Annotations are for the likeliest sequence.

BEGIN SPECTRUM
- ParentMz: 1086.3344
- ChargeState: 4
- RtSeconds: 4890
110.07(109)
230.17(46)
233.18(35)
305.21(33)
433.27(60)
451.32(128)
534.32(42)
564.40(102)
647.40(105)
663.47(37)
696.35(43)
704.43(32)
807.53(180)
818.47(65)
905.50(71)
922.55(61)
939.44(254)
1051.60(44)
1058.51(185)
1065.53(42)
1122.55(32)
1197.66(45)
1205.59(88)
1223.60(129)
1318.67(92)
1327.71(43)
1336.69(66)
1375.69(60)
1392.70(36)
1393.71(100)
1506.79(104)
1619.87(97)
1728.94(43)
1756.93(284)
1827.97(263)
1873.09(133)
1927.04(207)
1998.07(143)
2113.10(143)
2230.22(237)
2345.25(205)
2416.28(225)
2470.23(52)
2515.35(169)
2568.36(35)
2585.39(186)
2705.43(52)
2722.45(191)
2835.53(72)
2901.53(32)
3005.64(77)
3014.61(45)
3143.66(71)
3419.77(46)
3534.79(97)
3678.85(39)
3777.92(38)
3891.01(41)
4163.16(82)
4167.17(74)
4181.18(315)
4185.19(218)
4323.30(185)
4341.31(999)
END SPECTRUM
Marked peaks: 1756.93 -> b14; 1827.97 -> b15; 2230.22 -> y14; 2416.28 -> y16; 1927.04 -> b16; 2345.25 -> y15; 807.53 -> y5; 2515.35 -> y17; 2113.10 -> b18; 1998.07 -> b17; 1873.09 -> y11; 1223.60 -> b9; 451.32 -> y1; 110.07 -> imm. H; 647.40 -> b3; 1506.79 -> b12; 564.40 -> y2; 1393.71 -> b11; 1619.87 -> b13; 1318.67 -> b10-H2O; 1205.59 -> b9-H2O; 905.50 -> b6; 1336.69 -> b10; 818.47 -> b5; 922.55 -> y6; 433.27 -> b1; 1375.69 -> b11-H2O; 2705.43 -> y19-H2O; 2470.23 -> b21; 1051.60 -> y7; 1327.71 -> y9; 1728.94 -> a14; 1065.53 -> b7; 534.32 -> b2; 663.47 -> y3; 2568.36 -> y18-H2O; 305.21 -> cleaved tag; 704.43 -> b4; 1122.55 -> b8
What it could be: {"(tmtpro)-QTIGNSC(cam)GTIGLIHAVAN(deam)NQDK(tmtpro)LEFEDGSVLK(tmtpro)": "75%", "(tmtpro)-QTIGNSC(cam)GTIGLIHAVANN(deam)QDK(tmtpro)LEFEDGSVLK(tmtpro)": "20%"}
The doubt is over which residue is modified.
Measured neutral mass: 4341.308 Da

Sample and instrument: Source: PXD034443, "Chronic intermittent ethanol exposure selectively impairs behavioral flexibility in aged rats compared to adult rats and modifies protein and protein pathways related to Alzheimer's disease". Species sampled: Rattus norvegicus. The proteins had been digested by trypsin. MS instrument: Q Exactive HF.